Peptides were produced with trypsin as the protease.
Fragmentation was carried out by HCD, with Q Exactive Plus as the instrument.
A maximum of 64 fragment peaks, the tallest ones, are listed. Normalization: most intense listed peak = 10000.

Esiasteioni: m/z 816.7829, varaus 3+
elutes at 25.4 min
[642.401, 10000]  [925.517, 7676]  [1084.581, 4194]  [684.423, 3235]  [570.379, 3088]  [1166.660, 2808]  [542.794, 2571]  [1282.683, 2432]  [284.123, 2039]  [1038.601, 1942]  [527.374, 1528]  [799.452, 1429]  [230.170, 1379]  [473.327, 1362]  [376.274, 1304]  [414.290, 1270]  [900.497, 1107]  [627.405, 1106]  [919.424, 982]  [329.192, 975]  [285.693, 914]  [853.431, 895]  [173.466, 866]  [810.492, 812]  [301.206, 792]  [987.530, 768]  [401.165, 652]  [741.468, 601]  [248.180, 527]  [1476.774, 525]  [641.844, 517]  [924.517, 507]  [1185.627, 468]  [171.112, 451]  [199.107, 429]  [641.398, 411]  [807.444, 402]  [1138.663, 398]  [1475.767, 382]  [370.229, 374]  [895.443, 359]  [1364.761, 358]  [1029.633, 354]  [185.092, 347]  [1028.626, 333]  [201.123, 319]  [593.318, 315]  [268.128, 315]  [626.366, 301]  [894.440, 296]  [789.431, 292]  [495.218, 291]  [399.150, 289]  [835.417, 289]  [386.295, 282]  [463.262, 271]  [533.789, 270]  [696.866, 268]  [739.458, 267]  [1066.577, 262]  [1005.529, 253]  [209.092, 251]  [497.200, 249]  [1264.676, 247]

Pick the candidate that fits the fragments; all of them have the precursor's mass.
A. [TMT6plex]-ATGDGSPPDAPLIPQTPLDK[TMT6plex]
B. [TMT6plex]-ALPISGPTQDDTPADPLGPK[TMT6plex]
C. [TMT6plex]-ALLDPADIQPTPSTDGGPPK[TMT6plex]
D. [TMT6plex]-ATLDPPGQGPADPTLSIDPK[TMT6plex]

Candidate C: [TMT6plex]-ALLDPADIQPTPSTDGGPPK[TMT6plex]. Per candidate, the matched b and y ions number 2 for A, 4 for B, 25 for C and 4 for D.

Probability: 99%
Peak identities:
| m/z | ion |
|---|---|
| 376.274 | y1 |
| 473.327 | y2 |
| 570.379 | y3 |
| 285.693 | y3^2 |
| 627.405 | y4 |
| 684.423 | y5 |
| 799.452 | y6 |
| 900.497 | y7 |
| 987.530 | y8 |
| 1084.581 | y9 |
| 542.794 | y9^2 |
| 1185.627 | y10 |
| 593.318 | y10^2 |
| 1282.683 | y11 |
| 641.844 | y11^2 |
| 301.206 | b1 |
| 414.290 | b2 |
| 527.374 | b3 |
| 642.401 | b4 |
| 739.458 | b5 |
| 810.492 | b6 |
| 925.517 | b7 |
| 1038.601 | b8 |
| 1166.660 | b9 |
| 1364.761 | b11 |
| 1066.577 | y9-H2O |
| 533.789 | y9-H2O^2 |
| 1264.676 | y11-H2O |
| 696.866 | y12-H2O^2 |
| 386.295 | a2 |
| 1138.663 | a9 |
| 171.112 | internal PT-CO |
| 185.092 | internal PS |
| 199.107 | internal PT |
| 284.123 | internal DPA |
| 399.150 | internal DPAD |
| 401.165 | internal PSTD |
| 230.170 | cleaved tag |